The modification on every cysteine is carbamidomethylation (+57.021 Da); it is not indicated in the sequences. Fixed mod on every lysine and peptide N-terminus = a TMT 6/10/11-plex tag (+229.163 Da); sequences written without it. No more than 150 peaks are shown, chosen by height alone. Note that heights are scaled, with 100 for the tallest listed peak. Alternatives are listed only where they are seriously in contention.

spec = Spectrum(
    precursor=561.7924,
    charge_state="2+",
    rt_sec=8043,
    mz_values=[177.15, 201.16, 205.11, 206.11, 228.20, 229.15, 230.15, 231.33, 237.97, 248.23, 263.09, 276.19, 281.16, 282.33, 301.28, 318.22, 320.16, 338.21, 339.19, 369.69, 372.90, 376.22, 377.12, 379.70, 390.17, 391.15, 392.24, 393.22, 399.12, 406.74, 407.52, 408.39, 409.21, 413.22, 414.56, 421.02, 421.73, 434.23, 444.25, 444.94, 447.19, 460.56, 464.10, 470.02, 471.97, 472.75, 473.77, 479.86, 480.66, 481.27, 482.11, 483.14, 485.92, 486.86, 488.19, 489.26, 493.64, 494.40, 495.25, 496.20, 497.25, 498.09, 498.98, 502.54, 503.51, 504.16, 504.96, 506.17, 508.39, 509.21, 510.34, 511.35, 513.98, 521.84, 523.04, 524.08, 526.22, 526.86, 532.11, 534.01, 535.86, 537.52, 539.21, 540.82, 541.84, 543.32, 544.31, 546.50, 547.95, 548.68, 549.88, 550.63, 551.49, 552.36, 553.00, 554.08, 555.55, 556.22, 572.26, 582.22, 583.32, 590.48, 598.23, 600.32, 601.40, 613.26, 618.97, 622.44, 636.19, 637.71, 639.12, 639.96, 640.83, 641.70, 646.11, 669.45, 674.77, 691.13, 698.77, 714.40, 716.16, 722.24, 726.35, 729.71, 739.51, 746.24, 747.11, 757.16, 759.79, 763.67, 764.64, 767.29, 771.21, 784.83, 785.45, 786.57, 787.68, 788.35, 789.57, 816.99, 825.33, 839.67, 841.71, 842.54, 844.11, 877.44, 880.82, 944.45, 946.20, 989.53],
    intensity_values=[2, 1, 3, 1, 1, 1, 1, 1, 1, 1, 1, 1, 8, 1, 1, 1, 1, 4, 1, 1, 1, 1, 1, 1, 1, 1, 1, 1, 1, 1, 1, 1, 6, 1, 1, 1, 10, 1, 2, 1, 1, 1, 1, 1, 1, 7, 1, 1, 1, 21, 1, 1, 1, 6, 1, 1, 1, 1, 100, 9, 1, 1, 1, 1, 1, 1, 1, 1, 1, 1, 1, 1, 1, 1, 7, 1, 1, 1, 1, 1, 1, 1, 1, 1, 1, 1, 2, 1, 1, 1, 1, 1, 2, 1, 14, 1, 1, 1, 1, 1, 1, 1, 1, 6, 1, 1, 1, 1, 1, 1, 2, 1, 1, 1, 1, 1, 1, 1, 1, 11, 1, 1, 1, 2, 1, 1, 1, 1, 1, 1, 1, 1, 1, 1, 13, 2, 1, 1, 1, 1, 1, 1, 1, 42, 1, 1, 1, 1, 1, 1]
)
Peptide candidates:
#1 AWLNAGFD [0.99]
Chemical formula: C50[13C]4H76N11[15N]O14; Theoretical neutral mass: 1121.5708 Da; Share of listed intensity explained: 33%; Source protein: Uncharacterized protein (PAPYR_10092, A0ABQ8U6P2); Order not shown by the fragments: A1-L3, F7-D8
Fragment assignments:
281.16: y2
338.21: y3
409.21: y4
523.04: y5
524.08: y5+i
553.00: precursor-18^2
600.32: b3
601.40: b3+i
714.40: b4
785.45: b5
786.57: b5+i
842.54: b6

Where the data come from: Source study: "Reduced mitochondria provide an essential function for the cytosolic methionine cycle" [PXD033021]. Taxon: Paratrimastix pyriformis. The sample: material: cells; tmt channels: differential centrifugation subcellular fractions (LOPIT). Proteins were cut into peptides with trypsin. Spectra from Orbitrap Fusion, fragmentation method CID. Expect fragment mass errors of up to 0.5 m/z.